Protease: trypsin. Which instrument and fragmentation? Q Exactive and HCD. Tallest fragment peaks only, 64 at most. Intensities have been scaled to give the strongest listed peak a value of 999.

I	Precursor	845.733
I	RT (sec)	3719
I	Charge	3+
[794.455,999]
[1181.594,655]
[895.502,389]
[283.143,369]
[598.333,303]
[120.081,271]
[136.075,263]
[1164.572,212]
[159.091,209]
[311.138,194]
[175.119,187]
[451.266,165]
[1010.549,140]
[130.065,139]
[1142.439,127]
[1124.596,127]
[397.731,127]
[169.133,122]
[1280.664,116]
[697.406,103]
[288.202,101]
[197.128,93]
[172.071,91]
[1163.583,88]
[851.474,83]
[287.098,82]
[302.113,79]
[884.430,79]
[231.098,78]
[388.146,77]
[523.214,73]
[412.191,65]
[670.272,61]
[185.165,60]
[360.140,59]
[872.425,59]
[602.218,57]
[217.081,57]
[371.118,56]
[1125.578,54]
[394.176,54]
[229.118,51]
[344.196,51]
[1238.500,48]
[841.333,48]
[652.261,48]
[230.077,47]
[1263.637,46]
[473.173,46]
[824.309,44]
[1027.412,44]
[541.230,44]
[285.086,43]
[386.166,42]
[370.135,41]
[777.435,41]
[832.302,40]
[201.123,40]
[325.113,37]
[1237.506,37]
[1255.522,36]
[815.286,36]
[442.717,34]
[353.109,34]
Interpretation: FYTEEGNWDLVGNDTPVFYLR (0.99)
Formula: C118H163N27O36 | Calculated monoisotopic mass: 2534.1754 Da | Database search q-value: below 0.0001 | Precursor neutral mass: 2534.177 Da | Order not fixed by the main ion series: F1-Y2, G6-N7, G12-D14
Interpreted peaks: Imm-F 120.08; Imm-Y 136.08; Imm-W 159.09; int(PV-CO) 169.13; int(GN) 172.07; y1 175.12; int(PV) 197.13; int(DL-CO) 201.12; int(DT) 217.08; int(DL) 229.12; int(ND) 230.08; int(TE) 231.10; a2 283.14; int(GND) 287.10; y2 288.20; int(WD) 302.11; b2 311.14; int(PVF) 344.20; int(TEE) 360.14; int(VGND) 386.17; int(GNDT) 388.15; b3-H2O 394.18; y6++ 397.73; b3 412.19; y3 451.27; b4-H2O 523.21; b4 541.23; y4 598.33; b5-H2O 652.26; b5 670.27; y5 697.41; y6-NH3 777.44; y6 794.46; b7-NH3 824.31; b7 841.33; y7 895.50; b8 1027.41; b9 1142.44; y10-H2O 1163.58; y10-NH3 1164.57; y10 1181.59; b10-H2O 1237.51; b10-NH3 1238.50; b10 1255.52; y11-NH3 1263.64; y11 1280.66